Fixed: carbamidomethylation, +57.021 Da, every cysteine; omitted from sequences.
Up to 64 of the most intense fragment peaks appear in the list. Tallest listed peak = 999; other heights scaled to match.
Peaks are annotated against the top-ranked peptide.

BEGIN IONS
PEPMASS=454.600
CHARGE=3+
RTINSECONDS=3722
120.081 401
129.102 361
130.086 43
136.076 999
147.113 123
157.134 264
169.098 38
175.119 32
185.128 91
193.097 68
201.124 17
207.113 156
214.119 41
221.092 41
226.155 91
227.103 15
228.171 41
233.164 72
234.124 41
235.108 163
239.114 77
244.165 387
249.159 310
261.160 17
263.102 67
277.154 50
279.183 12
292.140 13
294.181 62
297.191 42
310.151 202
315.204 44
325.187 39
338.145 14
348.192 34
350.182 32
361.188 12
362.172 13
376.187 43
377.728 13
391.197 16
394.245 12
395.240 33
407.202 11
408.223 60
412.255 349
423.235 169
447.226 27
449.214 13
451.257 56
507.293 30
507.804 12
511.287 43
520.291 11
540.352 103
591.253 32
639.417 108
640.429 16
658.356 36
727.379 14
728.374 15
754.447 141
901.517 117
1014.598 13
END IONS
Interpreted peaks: 120.08: imm(F) | 129.10: y1-H2O | 130.09: y1-NH3 | 136.08: imm(Y) | 147.11: y1 | 157.13: int. AL-CO | 169.10: int. PA | 185.13: int. AL | 207.11: int. YA-CO | 226.16: y2-H2O | 228.17: int. VK | 233.16: int. LF-CO | 235.11: int. YA | 244.17: y2 | 249.16: a2 | 261.16: int. LF | 263.10: int. FD | 277.15: b2 | 297.19: y3-H2O | 315.20: y3 | 348.19: b3 | 362.17: int. FDV | 376.19: int. LFD | 377.73: y7++ | 394.25: y4-H2O | 412.26: y4 | 447.23: int. ALFD | 451.26: y8++ | 507.80: y9++ | 540.35: y5 | 639.42: y6 | 754.45: y7 | 901.52: y8 | 1014.60: y9
Suggested sequence: LYALFDVKPAPK (99%)
Mods: none
Protein match: Ankyrin repeat protein (TDE_0502, Q73QE1)
Position in protein: 208-219
Species: Treponema denticola
Another precursor seems to contribute: THALPLGYVNFK [z=3] - 239.11: b2 | 294.18: y2 | 310.15: b3 | 408.22: y3 | 423.24: b4 | 507.29: y4 | 520.29: b5 | 727.38: y6

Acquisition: Biological source: Treponema denticola ATCC 35405. Label-free proteomics of Treponema denticola outer membrane vesicles and cellular fractions to localise outer membrane proteins and lipoproteins. Whole cell samples are compared with other fractions across replicates. Cleaved with trypsin. The instrument was Q Exactive.